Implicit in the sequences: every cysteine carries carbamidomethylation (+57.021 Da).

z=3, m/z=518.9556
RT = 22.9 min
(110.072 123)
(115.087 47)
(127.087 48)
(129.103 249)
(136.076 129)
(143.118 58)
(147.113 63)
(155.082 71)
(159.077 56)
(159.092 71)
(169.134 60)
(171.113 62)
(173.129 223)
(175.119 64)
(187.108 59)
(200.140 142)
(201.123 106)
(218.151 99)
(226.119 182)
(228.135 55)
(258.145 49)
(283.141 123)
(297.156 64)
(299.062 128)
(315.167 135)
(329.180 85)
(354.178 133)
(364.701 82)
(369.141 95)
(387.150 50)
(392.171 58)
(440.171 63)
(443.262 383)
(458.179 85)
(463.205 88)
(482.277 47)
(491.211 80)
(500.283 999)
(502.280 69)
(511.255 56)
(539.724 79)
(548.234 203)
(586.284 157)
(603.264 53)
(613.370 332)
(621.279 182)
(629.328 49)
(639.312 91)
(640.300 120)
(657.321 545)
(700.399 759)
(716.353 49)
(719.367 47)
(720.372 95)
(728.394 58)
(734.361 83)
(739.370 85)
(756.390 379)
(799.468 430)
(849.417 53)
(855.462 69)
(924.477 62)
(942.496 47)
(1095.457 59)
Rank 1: AKEEQAVVSLGPQAK
How sure: 99%
Monoisotopic mass: 1553.8413 Da; Precursor error: +2.3 ppm; Backbone bonds with an ion: 11 of 14
Fragment annotation:
(110.072 123) = unknown
(115.087 47) = unknown
(127.087 48) = GP-CO internal
(129.103 249) = y1-H2O
(136.076 129) = unknown
(143.118 58) = AV-CO internal
(147.113 63) = y1
(155.082 71) = GP internal
(159.077 56) = unknown
(159.092 71) = unknown
(169.134 60) = unknown
(171.113 62) = AV internal
(173.129 223) = unknown
(175.119 64) = unknown
(187.108 59) = VS internal
(200.140 142) = b2
(201.123 106) = y2-NH3
(218.151 99) = y2
(226.119 182) = PQ internal
(228.135 55) = unknown
(258.145 49) = KE internal
(283.141 123) = GPQ internal
(297.156 64) = PQA internal
(299.062 128) = unknown
(315.167 135) = unknown
(329.180 85) = b3
(354.178 133) = GPQA internal
(364.701 82) = unknown
(369.141 95) = EEQ-H2O internal
(387.150 50) = EEQ internal
(392.171 58) = unknown
(440.171 63) = unknown
(443.262 383) = y4
(458.179 85) = unknown
(463.205 88) = unknown
(482.277 47) = unknown
(491.211 80) = unknown
(500.283 999) = y5
(502.280 69) = unknown
(511.255 56) = unknown
(539.724 79) = unknown
(548.234 203) = unknown
(586.284 157) = b5
(603.264 53) = unknown
(613.370 332) = y6
(621.279 182) = unknown
(629.328 49) = a6
(639.312 91) = b6-H2O
(640.300 120) = b6-NH3
(657.321 545) = b6
(700.399 759) = y7
(716.353 49) = unknown
(719.367 47) = unknown
(720.372 95) = unknown
(728.394 58) = a7
(734.361 83) = unknown
(739.370 85) = b7-NH3
(756.390 379) = b7
(799.468 430) = y8
(849.417 53) = unknown
(855.462 69) = b8
(924.477 62) = b9-H2O
(942.496 47) = b9
(1095.457 59) = unknown

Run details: Proteins were digested with trypsin. Fragmentation technique: HCD.